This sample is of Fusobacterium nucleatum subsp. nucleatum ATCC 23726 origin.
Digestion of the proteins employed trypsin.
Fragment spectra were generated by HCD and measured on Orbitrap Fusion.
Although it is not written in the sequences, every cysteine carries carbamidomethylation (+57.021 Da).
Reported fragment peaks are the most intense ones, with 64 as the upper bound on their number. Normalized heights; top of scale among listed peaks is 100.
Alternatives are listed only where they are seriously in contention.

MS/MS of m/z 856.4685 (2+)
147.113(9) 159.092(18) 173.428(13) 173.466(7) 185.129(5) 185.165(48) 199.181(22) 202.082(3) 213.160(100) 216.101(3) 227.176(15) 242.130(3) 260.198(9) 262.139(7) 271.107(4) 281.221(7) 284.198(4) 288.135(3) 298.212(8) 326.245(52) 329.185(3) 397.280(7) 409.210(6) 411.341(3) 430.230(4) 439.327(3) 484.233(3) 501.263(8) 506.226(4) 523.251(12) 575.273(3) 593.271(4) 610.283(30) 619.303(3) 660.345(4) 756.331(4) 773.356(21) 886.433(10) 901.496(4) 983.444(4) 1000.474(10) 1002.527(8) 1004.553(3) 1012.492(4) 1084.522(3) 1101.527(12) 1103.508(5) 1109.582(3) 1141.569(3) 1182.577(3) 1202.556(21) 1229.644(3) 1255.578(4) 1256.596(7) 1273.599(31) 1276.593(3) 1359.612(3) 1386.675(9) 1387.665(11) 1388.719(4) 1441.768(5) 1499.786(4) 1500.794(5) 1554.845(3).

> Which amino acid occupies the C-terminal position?
K = lysine.

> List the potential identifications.
IVLIATTNLYSNFDK 0.99

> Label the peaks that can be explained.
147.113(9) [y1] 159.092(18) [unassigned] 173.428(13) [unassigned] 173.466(7) [unassigned] 185.129(5) [internal IA] 185.165(48) [a2] 199.181(22) [internal LI-CO] 202.082(3) [internal SN] 213.160(100) [b2] 216.101(3) [unassigned] 227.176(15) [internal LI] 242.130(3) [unassigned] 260.198(9) [unassigned] 262.139(7) [y2] 271.107(4) [unassigned] 281.221(7) [unassigned] 284.198(4) [unassigned] 288.135(3) [unassigned] 298.212(8) [internal LIA] 326.245(52) [b3] 329.185(3) [internal TNL] 397.280(7) [internal VLIA] 409.210(6) [y3] 411.341(3) [unassigned] 430.230(4) [internal TTNL] 439.327(3) [b4] 484.233(3) [unassigned] 501.263(8) [unassigned] 506.226(4) [y4-NH3] 523.251(12) [y4] 575.273(3) [unassigned] 593.271(4) [y10-NH3²⁺] 610.283(30) [y5] 619.303(3) [unassigned] 660.345(4) [unassigned] 756.331(4) [y6-NH3] 773.356(21) [y6] 886.433(10) [y7] 901.496(4) [unassigned] 983.444(4) [y8-NH3] 1000.474(10) [y8] 1002.527(8) [unassigned] 1004.553(3) [unassigned] 1012.492(4) [unassigned] 1084.522(3) [unassigned] 1101.527(12) [y9] 1103.508(5) [unassigned] 1109.582(3) [unassigned] 1141.569(3) [unassigned] 1182.577(3) [unassigned] 1202.556(21) [y10] 1229.644(3) [unassigned] 1255.578(4) [y11-H2O] 1256.596(7) [y11-NH3] 1273.599(31) [y11] 1276.593(3) [unassigned] 1359.612(3) [unassigned] 1386.675(9) [y12] 1387.665(11) [unassigned] 1388.719(4) [unassigned] 1441.768(5) [unassigned] 1499.786(4) [y13] 1500.794(5) [y13 isotope] 1554.845(3) [unassigned].

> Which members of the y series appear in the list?
y1, y2, y3, y4, y5, y6, y7, y8, y9, y10, y11, y12 and y13.

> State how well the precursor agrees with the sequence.
We calculate m/z 856.4669, so the error is +1.9 ppm.

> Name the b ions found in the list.
b2, b3 and b4.